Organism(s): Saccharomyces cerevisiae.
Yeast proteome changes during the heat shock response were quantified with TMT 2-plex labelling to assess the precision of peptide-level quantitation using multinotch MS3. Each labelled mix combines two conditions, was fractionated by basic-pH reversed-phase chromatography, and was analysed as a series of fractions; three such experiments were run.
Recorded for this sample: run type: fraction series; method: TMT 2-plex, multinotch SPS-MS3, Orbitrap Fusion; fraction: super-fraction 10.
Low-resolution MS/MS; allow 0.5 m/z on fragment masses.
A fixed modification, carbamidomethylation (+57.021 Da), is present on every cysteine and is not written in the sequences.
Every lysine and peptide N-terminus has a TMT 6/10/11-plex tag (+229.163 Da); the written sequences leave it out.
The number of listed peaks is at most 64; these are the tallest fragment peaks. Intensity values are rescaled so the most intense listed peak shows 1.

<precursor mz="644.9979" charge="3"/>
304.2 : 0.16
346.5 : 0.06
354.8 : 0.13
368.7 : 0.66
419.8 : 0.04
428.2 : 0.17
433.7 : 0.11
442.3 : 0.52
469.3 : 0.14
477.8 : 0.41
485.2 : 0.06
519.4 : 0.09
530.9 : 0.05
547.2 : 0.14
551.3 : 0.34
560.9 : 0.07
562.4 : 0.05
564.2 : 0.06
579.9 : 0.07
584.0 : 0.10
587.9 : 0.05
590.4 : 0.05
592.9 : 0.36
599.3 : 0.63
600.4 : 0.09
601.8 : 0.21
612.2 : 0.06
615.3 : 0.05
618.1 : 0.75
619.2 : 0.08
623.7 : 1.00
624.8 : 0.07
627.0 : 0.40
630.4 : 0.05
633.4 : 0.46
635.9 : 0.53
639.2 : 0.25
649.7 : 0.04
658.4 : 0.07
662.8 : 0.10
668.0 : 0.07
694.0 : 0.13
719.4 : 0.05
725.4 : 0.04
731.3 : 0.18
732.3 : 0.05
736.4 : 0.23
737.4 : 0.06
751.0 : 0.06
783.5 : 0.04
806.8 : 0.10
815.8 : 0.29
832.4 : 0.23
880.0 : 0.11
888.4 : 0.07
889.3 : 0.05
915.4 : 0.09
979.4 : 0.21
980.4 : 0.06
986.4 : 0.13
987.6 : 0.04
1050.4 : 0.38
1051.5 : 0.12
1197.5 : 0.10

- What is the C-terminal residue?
  R (arginine).

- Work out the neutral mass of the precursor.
  With 1.00728 as the proton mass, (m/z − 1.00728) × 3 = 1931.972 Da.

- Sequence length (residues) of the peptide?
  15 residues in total.

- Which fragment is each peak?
  304.2,y2+
547.2,y4+
618.1,y5+
731.3,y6+
832.4,y7+
979.4,y8+
1050.4,y9+
1197.5,y10+
668.0,y11++
485.2,b3+
736.4,b5+
368.7,b5++
442.3,b6++
477.8,b7++
551.3,b8++
601.8,b9++
658.4,b10++
694.0,b11++
751.0,b12++
815.8,b13++
880.0,b14++
719.4,b5-NH3+
592.9,b9-H2O++
599.3,b4+ or y10++
639.2,p-H2O+++
619.2,y5+ isotope
732.3,y6+ isotope
737.4,b5+ isotope
980.4,y8+ isotope
1051.5,y9+ isotope

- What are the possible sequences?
  AALNHFAM(+15.99)TLANEER (secure, 99%)

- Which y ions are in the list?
  y2, y4, y5, y6, y7, y8, y9, y10 and y11.

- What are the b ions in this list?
  b3, b5, b6, b7, b8, b9, b10, b11, b12, b13 and b14.

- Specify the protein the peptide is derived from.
  Uncharacterized oxidoreductase YIR035C (YIR035C, P40579), residues 155 to 169.